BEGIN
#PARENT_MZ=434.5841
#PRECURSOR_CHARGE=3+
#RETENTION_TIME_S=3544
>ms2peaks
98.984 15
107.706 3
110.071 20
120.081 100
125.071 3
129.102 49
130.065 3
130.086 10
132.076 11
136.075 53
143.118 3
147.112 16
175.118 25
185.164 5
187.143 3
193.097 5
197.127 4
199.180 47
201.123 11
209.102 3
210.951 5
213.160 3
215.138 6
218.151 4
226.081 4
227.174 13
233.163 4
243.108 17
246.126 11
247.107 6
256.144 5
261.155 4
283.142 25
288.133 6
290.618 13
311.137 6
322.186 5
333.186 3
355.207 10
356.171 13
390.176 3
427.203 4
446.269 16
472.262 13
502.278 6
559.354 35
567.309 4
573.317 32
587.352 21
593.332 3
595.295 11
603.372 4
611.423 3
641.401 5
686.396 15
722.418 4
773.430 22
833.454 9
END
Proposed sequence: LLNQFIAFHAK (confident, 99%)
Chemical formula: C63H96N16O14
Share of listed intensity explained: 47%
Cleavages seen: 8 of 10
Organism: Nasonia vitripennis
Neutral mass: 1300.730 Da
Marked peaks: 120.081 (immonium F), 129.102 (y1-H2O), 199.180 (a2), 573.317 (y5), 110.071 (immonium H), 147.112 (y1), 686.396 (y6), 356.171 (int. AFH), 227.174 (b2), 201.123 (y2-NH3), 130.086 (y1-NH3), 355.207 (y3), 833.454 (y7), 502.278 (y4), 218.151 (y2), 390.176 (int. NQF)

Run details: The material is from Nasonia vitripennis. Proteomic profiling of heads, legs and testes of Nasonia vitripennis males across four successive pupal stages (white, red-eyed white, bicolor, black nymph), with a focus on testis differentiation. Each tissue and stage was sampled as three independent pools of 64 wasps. Cleaved with trypsin. Recorded on Q Exactive HF.